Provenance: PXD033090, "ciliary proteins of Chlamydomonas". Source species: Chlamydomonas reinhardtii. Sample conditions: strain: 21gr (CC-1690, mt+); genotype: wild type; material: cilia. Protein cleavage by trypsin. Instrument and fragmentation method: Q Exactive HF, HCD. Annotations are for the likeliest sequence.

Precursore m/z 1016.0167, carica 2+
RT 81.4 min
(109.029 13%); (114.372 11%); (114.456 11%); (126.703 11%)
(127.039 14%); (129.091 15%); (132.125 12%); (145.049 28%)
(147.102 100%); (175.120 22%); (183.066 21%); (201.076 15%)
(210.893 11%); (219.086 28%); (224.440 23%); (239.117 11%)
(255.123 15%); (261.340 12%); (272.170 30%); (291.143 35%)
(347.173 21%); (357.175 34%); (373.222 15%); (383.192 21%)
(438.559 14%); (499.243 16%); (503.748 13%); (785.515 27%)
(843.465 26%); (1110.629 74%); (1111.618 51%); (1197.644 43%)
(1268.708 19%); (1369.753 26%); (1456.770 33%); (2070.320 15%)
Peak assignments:
y1 175.120
y2 272.170
b4 357.175
y3 373.222
y9 843.465
y12 1110.629
y13 1197.644
y14 1268.708
y15 1369.753
y16 1456.770
Proposed peptides:
* PSTASMSTASPAVGGAATITPR (confidence 0.90)
Molecular formula: C84H143N25O31S
Calculated mass: 2030.0103 Da
Precursor error: +4.2 ppm
Explained intensity: 36%
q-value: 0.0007
Measured neutral mass: 2030.019 Da